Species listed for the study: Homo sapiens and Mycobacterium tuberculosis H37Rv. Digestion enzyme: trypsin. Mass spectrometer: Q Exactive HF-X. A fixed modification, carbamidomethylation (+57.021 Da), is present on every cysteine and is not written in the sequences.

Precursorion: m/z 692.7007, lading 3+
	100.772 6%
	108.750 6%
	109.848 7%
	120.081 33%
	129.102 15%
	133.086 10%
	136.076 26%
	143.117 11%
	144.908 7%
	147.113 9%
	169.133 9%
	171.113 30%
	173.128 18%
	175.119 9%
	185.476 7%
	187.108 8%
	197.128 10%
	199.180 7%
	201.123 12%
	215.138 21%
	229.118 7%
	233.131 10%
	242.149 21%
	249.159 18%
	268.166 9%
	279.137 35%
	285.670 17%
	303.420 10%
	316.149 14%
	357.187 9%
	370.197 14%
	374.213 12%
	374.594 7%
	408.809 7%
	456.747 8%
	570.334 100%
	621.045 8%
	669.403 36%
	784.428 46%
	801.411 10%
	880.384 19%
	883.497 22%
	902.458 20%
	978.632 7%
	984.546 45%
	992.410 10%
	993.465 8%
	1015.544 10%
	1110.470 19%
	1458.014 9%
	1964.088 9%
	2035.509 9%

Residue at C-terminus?
Arginine, written R.

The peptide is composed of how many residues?
The peptide is 21 residues long.

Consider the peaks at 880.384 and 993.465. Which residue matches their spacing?
The residue matching the gap of 113.081 is leucine or isoleucine (L/I), residue mass 113.084.

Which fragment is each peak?
y(1) 175.119; y(4) 374.213; y(6) 570.334; y(6)^2 285.670; y(7) 669.403; y(8) 784.428; y(9) 883.497; y(10) 984.546; b(2) 171.113; b(3) 242.149; b(9) 880.384; b(10) 993.465; y(4)-17 357.187; a(2) 143.117; int(VP-28) 169.133; int(VT-28) 173.128; int(VP) 197.128; int(VT) 201.123; int(PVA) 268.166; int(TVD) 316.149; imm(F) 120.081

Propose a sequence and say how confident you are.
VAAAGFDTM[Oxidation]LVTVDVPVAGAR
Estimated confidence: very high, 99%

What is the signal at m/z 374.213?
m/z 374.213 = y(4); the last 4 residues (AGAR), charge 1+.

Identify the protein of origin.
Putative L-lactate dehydrogenase (lldD, P9WND5, Mycobacterium tuberculosis), residues 176 to 196.